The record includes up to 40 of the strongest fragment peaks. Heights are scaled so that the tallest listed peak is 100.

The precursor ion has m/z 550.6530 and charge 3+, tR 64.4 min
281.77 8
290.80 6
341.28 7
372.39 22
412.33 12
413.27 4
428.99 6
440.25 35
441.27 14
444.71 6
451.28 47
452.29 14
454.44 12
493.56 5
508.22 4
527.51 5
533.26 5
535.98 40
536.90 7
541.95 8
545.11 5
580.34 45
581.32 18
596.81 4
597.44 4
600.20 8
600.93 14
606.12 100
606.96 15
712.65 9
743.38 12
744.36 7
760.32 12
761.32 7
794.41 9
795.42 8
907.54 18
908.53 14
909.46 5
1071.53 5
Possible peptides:
  ILNVPQELYEK[TMTpro], 0.99
Modifications: a TMTpro tag on K11; Molecular formula: C70[13C]7H125N15[15N]2O22; Calculated monoisotopic mass: 1648.9361 Da; Matched intensity: 75%; Bond coverage: 7 of 10; From protein: Acetyl-CoA carboxylase 1 (ACACA, Q13085)
Labelled peaks: y2^2+ = 290.80; b3 = 341.28; y3^2+ = 372.39; a4 = 412.33; b4 = 440.25; b4 isotope = 441.27; y1 = 451.28; y1 isotope = 452.29; b8^2+ = 454.44; b9^2+ = 535.98; y2 = 580.34; y2 isotope = 581.32; y7-18^2+ = 596.81; b10^2+ = 600.20; y7^2+ = 606.12; y9^2+ = 712.65; y3 = 743.38; y3 isotope = 744.36; b7 = 794.41; b8 = 907.54

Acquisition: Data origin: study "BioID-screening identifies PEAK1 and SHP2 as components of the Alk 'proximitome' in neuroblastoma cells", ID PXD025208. The sample material stems from Homo sapiens. Digestion: trypsin. Fragmentation by CID; spectra measured on Orbitrap Fusion Lumos. Fragment m/z values are accurate only to about 0.5.